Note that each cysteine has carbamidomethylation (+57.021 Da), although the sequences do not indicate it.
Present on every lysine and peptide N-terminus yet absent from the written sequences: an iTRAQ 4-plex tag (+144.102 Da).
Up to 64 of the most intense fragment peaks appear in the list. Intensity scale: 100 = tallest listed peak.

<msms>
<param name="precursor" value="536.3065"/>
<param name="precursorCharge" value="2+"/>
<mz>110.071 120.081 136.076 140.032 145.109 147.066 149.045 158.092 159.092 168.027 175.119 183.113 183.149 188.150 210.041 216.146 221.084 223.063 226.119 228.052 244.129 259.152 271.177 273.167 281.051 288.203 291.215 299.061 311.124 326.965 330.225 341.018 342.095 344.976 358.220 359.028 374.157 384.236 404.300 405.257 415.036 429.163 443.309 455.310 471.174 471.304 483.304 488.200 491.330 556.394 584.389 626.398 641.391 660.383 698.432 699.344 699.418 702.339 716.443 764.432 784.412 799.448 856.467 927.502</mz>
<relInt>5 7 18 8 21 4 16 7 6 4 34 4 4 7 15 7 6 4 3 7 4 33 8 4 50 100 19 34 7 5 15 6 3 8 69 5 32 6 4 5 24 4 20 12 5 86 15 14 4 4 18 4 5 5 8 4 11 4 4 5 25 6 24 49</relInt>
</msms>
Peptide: AGPIWDLR
Match confidence: almost certain
Lower-ranked matches: n/a
Mods: only the fixed ones
Chemical formula: C47[13C]3H78N13[15N]O12
Matched intensity: 29%
Bonds covered: 5 of 7
Fragment matches: {"288.203": "y2", "175.119": "y1", "784.412": "b6", "856.467": "y7", "145.109": "intact tag", "483.304": "b4", "455.310": "a4", "271.177": "y2-NH3", "158.092": "y1-NH3", "188.150": "a1", "216.146": "b1", "799.448": "y6", "159.092": "immonium W", "273.167": "b2"}

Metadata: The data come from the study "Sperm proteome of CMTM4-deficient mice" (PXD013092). Sample origin: Mus musculus. Sample conditions: material: sperm; itraq mix: Cmtm4 knockout and wild type. Peptides were produced with trypsin as the protease. For these measurements the instrument was Q Exactive.